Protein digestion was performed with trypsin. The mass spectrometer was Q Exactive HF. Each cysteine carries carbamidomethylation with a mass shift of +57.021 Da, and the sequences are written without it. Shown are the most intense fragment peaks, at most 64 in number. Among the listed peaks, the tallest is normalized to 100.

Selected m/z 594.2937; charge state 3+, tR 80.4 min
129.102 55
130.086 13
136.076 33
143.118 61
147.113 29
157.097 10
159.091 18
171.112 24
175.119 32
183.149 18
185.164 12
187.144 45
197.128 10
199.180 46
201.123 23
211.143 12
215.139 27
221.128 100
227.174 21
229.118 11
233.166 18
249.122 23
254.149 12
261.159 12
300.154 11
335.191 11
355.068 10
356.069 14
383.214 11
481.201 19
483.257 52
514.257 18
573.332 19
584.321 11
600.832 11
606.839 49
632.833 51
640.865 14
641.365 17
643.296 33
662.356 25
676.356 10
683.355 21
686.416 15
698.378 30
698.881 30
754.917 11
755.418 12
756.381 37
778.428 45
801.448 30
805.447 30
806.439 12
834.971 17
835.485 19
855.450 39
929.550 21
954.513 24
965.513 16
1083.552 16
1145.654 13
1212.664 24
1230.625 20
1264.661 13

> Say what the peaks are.
175.119  y1
221.128  a2
249.122  b2
383.214  y3
514.257  y4
643.296  y5
756.381  y6
855.450  y7
954.513  y8
1083.552  y9
1230.625  y10

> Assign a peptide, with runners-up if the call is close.
TFSSQFEVVLEMAHR, 99%

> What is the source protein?
LsmAD domain-containing protein (A0A7M7QW75), residues 67 to 81; number of other genes with the same peptide: 3.